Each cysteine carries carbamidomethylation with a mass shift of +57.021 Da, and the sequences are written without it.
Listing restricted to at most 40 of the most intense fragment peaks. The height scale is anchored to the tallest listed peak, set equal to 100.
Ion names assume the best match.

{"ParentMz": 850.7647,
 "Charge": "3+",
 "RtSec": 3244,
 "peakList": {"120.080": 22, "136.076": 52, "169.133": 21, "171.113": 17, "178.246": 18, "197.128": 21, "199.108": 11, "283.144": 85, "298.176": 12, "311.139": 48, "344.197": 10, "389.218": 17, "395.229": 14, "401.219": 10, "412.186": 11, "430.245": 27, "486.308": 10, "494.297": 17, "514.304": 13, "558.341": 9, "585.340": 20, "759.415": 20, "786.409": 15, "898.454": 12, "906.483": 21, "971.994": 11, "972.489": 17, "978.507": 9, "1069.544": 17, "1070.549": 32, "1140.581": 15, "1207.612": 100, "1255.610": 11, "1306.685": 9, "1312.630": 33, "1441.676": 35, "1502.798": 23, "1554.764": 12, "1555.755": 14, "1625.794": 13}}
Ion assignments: y(3) at 430.245, y(4) at 558.341, y(6) at 759.415, y(7) at 906.483, y(8) at 1069.544, y(9) at 1140.581, y(10) at 1255.610, y(11) at 1312.630, y(12) at 1441.676, y(13) at 1554.764, y(14) at 1625.794, y(16)(2+) at 898.454, y(17)(2+) at 971.994, b(2) at 311.139, b(3) at 412.186, b(9)-18 at 978.507, a(2) at 283.144, int. PV-28 at 169.133, int. GL at 171.113, int. PV at 197.128, int. TP at 199.108, int. TPV at 298.176, int. PVF at 344.197, int. FGLA at 389.218, int. PVFG at 401.219, int. PVFGL at 514.304, int. PVFGLA at 585.340, imm. F at 120.080, imm. Y at 136.076, y(17)(2+) iso1 at 972.489, y(13) iso1 at 1555.755
Best hit: YFTPVFGLAIEGN[Deamidated]AYFSNKPWK, probability 99%
Formula: C125H172N26O32 | Calculated monoisotopic mass: 2549.2631 Da | Error: +3.6 ppm | Explained intensity: 73% | Bond coverage: 15 of 21 | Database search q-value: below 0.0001 | Precursor neutral mass: 2549.272 Da | Residues whose order the peaks leave open: Y1-F2, P4-V5, G7-L8, S17-N18, P20-K22

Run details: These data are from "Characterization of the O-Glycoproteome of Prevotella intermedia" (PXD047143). Source species: Prevotella intermedia ATCC 25611 = DSM 20706. The sample: strain: ATCC 25611. The digestion used trypsin. Analysis was carried out on Orbitrap Fusion Lumos.